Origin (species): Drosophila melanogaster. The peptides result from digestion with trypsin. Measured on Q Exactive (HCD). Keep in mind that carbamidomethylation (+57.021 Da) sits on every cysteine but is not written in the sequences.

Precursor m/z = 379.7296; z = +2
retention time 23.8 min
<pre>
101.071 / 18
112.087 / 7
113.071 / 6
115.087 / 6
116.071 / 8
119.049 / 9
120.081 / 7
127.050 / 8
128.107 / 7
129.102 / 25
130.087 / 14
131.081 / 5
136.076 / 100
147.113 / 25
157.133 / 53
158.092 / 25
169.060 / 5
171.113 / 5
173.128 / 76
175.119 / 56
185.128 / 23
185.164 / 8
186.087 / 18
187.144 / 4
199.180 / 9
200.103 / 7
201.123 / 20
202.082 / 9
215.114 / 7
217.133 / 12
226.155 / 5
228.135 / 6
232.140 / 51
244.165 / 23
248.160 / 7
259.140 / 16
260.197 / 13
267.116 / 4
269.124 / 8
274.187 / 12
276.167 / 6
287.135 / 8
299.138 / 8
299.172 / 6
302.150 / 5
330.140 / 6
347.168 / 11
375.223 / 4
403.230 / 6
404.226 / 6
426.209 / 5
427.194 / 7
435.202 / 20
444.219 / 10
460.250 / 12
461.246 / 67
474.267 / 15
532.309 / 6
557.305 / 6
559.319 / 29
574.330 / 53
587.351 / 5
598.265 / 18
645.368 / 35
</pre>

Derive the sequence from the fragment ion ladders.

Precursor record: m/z 379.7296 | charge 2+ | neutral mass 757.445 Da.

In the y series, reading runs from the C-terminus and begins at water plus a proton (19.018):
y1 175.119: +156.101 = R
y2 276.167: +101.048 = T
y3 404.226: +128.059 = Q
y4 461.246: +57.020 = G
y5 574.330: +113.084 = L/I
y6 645.368: +71.038 = A
Step from the last y ion to MH+: 113.08 = L/I

With a calculated mass of 757.445 Da, LAIGQTR is the matched peptide. Caveat: nothing in these steps tells L from I.

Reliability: 99%
Peaks accounted for: 175.119 (y1), 276.167 (y2), 404.226 (y3), 461.246 (y4), 574.330 (y5), 645.368 (y6), 185.128 (b2), 158.092 (y1-NH3), 259.140 (y2-NH3), 444.219 (y4-NH3), 557.305 (y5-NH3), 157.133 (a2), 269.124 (GQT-H2O internal), 287.135 (GQT internal), 299.172 (IGQ internal), 101.071 (imm(Q)), 112.087 (imm(R-NH3))